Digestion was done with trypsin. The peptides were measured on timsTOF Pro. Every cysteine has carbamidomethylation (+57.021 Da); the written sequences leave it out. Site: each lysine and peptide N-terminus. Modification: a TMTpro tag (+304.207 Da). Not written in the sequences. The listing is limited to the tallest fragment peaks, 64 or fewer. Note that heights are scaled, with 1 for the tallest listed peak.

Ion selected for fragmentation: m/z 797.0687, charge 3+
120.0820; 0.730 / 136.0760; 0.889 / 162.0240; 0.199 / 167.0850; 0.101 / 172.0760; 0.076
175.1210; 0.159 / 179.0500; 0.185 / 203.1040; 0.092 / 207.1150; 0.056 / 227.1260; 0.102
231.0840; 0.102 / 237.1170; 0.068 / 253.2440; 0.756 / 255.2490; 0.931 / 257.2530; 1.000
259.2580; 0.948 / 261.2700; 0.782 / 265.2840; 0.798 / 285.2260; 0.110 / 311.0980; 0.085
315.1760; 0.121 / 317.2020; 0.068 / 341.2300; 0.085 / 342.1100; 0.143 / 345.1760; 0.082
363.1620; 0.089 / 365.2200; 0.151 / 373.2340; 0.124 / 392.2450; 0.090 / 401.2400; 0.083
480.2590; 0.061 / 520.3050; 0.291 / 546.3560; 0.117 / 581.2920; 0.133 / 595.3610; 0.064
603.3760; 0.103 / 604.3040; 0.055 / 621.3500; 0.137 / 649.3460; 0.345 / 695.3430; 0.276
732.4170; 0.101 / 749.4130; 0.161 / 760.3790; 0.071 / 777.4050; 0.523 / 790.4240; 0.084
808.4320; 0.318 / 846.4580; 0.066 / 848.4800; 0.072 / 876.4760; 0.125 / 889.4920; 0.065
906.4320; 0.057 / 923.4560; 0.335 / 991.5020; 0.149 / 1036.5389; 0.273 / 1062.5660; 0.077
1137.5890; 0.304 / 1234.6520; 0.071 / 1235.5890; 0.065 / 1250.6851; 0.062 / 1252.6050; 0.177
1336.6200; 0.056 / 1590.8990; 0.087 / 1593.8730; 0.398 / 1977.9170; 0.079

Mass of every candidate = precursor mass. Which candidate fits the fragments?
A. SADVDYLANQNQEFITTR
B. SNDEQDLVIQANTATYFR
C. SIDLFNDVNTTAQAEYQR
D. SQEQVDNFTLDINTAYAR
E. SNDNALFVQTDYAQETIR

Choose D, SQEQVDNFTLDINTAYAR. The b and y ions that match come to 3 for A, 2 for B, 2 for C, 14 for D and 2 for E.

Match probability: 0.99
Interpreted peaks: imm. F at 120.0820; imm. Y at 136.0760; y1+ at 175.1210; b1+ at 392.2450; y4+ at 480.2590; b2+ at 520.3050; a3+ at 621.3500; b3+ at 649.3460; y6+ at 695.3430; a4+ at 749.4130; b4-NH3+ at 760.3790; b4+ at 777.4050; y7-H2O+ at 790.4240; y7+ at 808.4320; a5+ at 848.4800; b5+ at 876.4760; y8-NH3+ at 906.4320; y8+ at 923.4560; b6+ at 991.5020; y9+ at 1036.5389; y10+ at 1137.5890; b8-NH3+ at 1235.5890; b8+ at 1252.6050; b9-NH3+ at 1336.6200